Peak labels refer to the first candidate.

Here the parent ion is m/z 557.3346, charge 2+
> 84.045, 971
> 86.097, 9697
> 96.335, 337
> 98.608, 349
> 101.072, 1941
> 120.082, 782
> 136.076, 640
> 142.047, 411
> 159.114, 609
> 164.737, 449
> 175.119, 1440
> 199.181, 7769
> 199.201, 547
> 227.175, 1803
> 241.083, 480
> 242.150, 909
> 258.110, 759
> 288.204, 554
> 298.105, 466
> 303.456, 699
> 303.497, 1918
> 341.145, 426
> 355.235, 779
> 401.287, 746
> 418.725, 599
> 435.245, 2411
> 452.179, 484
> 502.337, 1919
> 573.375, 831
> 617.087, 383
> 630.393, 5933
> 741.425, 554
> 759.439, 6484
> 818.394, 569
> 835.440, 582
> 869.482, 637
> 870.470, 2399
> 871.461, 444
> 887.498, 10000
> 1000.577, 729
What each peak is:
175.119  y1 +R
288.204  y2 +L
401.287  y3 +L
502.337  y4 +T
573.375  y5 +A
630.393  y6 +G
759.439  y7 +E
887.498  y8 +Q
1000.577  y9 +I
227.175  b2 +II
355.235  b3 +Q
741.425  y7-H2O
869.482  y8-H2O
870.470  y8-NH3
435.245  y8-H2O²⁺
199.181  a2
242.150  int IQ
258.110  int QE
84.045  Imm-E-H2O
86.097  Imm-L/I
101.072  Imm-Q
Interpretation: IIQEGATLLR, probability 99%
PTMs: none
Theoretical neutral mass: 1112.6554 Da
Mass error: -0.6 ppm
Share of listed intensity explained: 84%
Bonds covered: 9 of 9
Protein match: Serine/threonine-protein phosphatase 2B catalytic subunit 3 (CanA-14F, Q9VXF1)
Position in protein: 138-147
Residues the ladder does not order: none

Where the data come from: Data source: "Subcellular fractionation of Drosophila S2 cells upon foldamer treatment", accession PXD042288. The origin of the sample is Drosophila melanogaster. Experimental condition: material: cultured cells; medium: Schneider's Drosophila medium; time: 48 h. The peptides come from proteins digested with trypsin. The fragmentation method was HCD, and the measurements were made on Q Exactive HF.